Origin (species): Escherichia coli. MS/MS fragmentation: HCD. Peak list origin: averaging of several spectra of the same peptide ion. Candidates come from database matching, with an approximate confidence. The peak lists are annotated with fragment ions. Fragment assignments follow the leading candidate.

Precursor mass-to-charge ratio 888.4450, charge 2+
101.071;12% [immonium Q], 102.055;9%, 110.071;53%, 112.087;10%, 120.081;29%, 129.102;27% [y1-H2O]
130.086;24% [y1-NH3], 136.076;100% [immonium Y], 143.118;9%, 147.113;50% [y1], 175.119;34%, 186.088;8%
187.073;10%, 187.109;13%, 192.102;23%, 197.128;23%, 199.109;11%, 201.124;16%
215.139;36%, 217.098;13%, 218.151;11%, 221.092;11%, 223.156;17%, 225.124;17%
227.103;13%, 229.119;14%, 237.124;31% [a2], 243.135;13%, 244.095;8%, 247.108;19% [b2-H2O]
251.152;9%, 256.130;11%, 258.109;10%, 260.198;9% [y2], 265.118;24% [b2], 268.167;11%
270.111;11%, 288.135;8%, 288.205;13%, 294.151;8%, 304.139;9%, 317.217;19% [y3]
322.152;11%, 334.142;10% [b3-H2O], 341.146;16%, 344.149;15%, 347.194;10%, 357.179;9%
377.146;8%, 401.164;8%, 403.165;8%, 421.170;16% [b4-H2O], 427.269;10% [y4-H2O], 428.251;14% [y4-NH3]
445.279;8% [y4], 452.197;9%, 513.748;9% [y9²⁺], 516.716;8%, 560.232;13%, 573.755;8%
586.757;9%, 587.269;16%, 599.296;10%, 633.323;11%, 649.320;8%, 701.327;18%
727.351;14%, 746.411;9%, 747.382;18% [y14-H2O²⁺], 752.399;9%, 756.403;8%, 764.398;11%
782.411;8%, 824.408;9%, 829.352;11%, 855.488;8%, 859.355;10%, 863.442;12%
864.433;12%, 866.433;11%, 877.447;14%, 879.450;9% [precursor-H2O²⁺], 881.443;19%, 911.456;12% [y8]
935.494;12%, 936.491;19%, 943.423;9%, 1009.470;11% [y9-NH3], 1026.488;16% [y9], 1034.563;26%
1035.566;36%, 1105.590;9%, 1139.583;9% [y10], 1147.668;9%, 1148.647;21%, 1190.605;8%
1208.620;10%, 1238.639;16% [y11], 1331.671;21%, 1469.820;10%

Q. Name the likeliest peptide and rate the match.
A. YTSSVVIDESVIQGIK with a potassium ion in place of a proton (+37.956 Da); the site is not settled, high, 99%